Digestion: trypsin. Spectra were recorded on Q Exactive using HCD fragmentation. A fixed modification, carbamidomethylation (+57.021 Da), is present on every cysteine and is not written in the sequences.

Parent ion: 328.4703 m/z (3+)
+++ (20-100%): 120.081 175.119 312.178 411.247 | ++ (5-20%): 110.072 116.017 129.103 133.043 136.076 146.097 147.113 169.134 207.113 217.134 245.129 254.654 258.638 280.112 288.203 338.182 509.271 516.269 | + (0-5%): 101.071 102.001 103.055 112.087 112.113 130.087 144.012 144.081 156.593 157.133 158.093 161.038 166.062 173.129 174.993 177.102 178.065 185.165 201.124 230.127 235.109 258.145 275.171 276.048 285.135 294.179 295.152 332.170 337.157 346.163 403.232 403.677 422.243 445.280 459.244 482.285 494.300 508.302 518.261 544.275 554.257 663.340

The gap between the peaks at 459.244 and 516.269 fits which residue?
Gap of 57.025 observed, consistent with residue mass 57.021 for glycine (G).

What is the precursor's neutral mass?
982.389 Da, where the mass equals 3 times (m/z − 1.00728).

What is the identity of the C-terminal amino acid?
Arginine [R].

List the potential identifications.
CCFGFHR (very strong, 98%)

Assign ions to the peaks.
175.12 (y1), 312.18 (y2), 156.59 (y2^2+), 459.24 (y3), 230.13 (y3^2+), 516.27 (y4), 258.64 (y4^2+), 663.34 (y5), 332.17 (y5^2+), 158.09 (y1-NH3), 295.15 (y2-NH3), 403.68 (y6-NH3^2+), 133.04 (a1), 285.14 (internal-FH), 110.07 (Imm-H), 112.09 (Imm-R-NH3), 120.08 (Imm-F)

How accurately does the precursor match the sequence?
Against the calculated m/z of 328.4707, the error is -1.1 ppm.

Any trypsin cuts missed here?
No missed cleavages.